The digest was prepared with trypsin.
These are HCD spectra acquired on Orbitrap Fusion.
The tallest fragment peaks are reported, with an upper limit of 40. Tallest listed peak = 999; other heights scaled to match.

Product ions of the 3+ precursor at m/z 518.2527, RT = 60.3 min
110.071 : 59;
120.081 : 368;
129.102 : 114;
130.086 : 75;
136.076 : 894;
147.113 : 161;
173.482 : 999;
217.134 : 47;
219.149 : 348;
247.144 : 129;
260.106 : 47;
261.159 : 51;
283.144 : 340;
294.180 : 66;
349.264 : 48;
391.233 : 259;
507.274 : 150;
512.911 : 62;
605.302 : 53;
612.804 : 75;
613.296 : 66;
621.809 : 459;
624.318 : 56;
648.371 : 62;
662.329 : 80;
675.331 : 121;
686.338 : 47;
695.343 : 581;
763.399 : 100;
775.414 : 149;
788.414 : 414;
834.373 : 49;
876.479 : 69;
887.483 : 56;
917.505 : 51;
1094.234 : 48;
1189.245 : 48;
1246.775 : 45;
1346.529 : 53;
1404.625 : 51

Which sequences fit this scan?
{"YFNDHLDKEPFK": "99%"}

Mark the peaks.
immonium Y = 136.076, y11^2 = 695.343, y10^2 = 621.809, immonium F = 120.081, a2 = 283.144, y3 = 391.233, y1 = 147.113, y8^2 = 507.274, y1-H2O = 129.102, y6 = 763.399, y1-NH3 = 130.086, y10-H2O^2 = 612.804, y7 = 876.479, y10-NH3^2 = 613.296, y2 = 294.180, y5 = 648.371, immonium H = 110.071, y11-H2O^2 = 686.338